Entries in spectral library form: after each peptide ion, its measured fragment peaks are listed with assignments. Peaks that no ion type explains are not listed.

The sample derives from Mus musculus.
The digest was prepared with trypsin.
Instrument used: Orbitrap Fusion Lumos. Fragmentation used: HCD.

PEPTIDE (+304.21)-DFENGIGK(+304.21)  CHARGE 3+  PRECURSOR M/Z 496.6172
m=867.417;h=393 "b5"|m=849.406;h=58 "b5-H2O"|m=839.422;h=33 "a5"|m=810.396;h=94 "b4"|m=782.402;h=17 "a4"|m=696.353;h=315 "b3"|
m=678.447;h=25 "y4"|m=668.358;h=59 "a3"|m=621.425;h=37 "y3"|m=567.310;h=286 "b2"|m=539.314;h=47 "a2"|m=508.341;h=999 "y2"|
m=451.320;h=111 "y1"|m=420.241;h=254 "b1"|m=305.215;h=73 "intact tag"|m=277.117;h=12 "int(FE)"|m=254.674;h=11 "y2++"|m=244.092;h=11 "int(EN)"|
m=226.163;h=19 "y1++"|m=226.082;h=29 "int(EN-H2O)"|m=172.072;h=75 "int(NG)"|m=171.112;h=14 "int(GI)"|m=144.076;h=19 "int(NG-CO)"|m=143.118;h=49 "int(GI-CO)"|
m=120.081;h=75 "immonium F"|m=102.055;h=56 "immonium E"
Match confidence: very high, 99%

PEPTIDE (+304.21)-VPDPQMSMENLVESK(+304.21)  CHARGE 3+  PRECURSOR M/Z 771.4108
m=993.591;h=77 "y6"|m=972.516;h=155 "b6"|m=841.477;h=258 "b5"|m=766.464;h=392 "y4"|m=667.396;h=659 "y3"|m=649.384;h=112 "y3-H2O"|
m=616.363;h=999 "b3"|m=538.353;h=450 "y2"|m=451.320;h=552 "y1"|m=438.199;h=84 "int(PDPQ)"|m=404.283;h=952 "b1"|m=376.289;h=126 "a1"|
m=305.215;h=201 "intact tag"|m=104.053;h=135 "immonium M"|m=101.071;h=112 "immonium Q"
Match confidence: very high, 99%

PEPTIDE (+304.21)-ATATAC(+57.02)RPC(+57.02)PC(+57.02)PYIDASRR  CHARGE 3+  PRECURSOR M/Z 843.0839
m=1177.052;h=479 "b18++"|m=1168.047;h=186 "b18-H2O++"|m=1099.002;h=168 "b17++"|m=1055.489;h=93 "b16++"|m=1019.975;h=322 "b15++"|m=905.922;h=74 "b13++"|
m=837.078;h=508 "precursor-H2O+++"|m=775.860;h=61 "b11++"|m=649.384;h=52 "b4"|m=518.780;h=94 "b7++"|m=489.290;h=231 "y4"|m=472.263;h=76 "y4-NH3"|
m=376.251;h=81 "b1"|m=348.257;h=64 "a1"|m=315.177;h=65 "int(ASR)"|m=175.119;h=999 "y1"|m=112.087;h=58 "immonium R-NH3"
Match confidence: very high, 99%

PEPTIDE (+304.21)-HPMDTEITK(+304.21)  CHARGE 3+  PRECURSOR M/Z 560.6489
m=1015.485;h=49 "b6"|m=1010.566;h=48 "y6"|m=895.544;h=47 "y5"|m=794.496;h=59 "y4"|m=785.395;h=65 "b4"|m=670.368;h=43 "b3"|
m=665.452;h=193 "y3"|m=574.220;h=55 "int(PMDTE)"|m=552.368;h=636 "y2"|m=508.246;h=171 "b6++"|m=499.241;h=84 "b6-H2O++"|m=451.320;h=450 "y1"|
m=445.175;h=36 "int(PMDT)"|m=443.724;h=106 "b5++"|m=442.274;h=999 "b1"|m=434.719;h=252 "b5-H2O++"|m=414.278;h=258 "a1"|m=393.201;h=316 "b4++"|
m=346.125;h=36 "int(DTE)"|m=344.128;h=185 "int(PMD)"|m=335.687;h=62 "b3++"|m=328.114;h=31 "int(DTE-H2O)"|m=305.215;h=158 "intact tag"|m=270.167;h=161 "b2++"|
m=231.098;h=33 "int(TE)"|m=229.101;h=58 "int(PM)"|m=221.640;h=61 "b1++"|m=215.139;h=37 "int(IT)"|m=201.106;h=62 "int(PM-CO)"|m=197.128;h=40 "int(IT-H2O)"|
m=110.071;h=35 "immonium H"|m=102.055;h=42 "immonium E"
Match confidence: very high, 99%